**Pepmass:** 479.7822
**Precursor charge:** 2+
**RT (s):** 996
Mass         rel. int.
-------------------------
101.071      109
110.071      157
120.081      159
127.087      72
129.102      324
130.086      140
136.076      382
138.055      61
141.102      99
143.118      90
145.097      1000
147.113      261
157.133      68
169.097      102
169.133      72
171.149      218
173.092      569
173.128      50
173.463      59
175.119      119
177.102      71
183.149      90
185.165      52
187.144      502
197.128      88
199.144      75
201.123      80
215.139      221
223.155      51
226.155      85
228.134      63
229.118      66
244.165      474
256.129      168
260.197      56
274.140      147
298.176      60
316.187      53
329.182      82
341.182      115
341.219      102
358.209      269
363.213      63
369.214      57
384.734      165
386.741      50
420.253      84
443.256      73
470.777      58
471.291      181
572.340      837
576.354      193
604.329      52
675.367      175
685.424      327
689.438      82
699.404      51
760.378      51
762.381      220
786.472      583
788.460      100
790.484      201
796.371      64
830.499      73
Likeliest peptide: TATITINPK (99%)
Monoisotopic mass: 957.5495 Da
Error: +0.4 ppm
Intensity explained: 64%
Backbone bonds with an ion: 7 of 8
Neutral mass: 957.550 Da
What each peak is:
ion	m/z
y1 +K	147.113
y2 +P	244.165
y3 +N	358.209
y4 +I	471.291
y5 +T	572.340
y6 +I	685.424
y7 +T	786.472
b2 +TA	173.092
b3 +T	274.140
y1-H2O	129.102
y1-NH3	130.086
y2-H2O	226.155
y3-NH3	341.182
y7-H2O^2	384.734
y8-H2O^2	420.253
b3-H2O	256.129
b4-H2O	369.214
a2	145.097
prec-H2O^2	470.777
TI-CO internal	187.144
TI-H2O internal	197.128
TI internal	215.139
IN internal	228.134
TIT-H2O internal	298.176
TIT internal	316.187
TIN internal	329.182

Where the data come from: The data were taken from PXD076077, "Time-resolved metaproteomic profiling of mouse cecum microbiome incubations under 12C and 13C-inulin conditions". The digestion used trypsin. These are HCD spectra acquired on Orbitrap Fusion.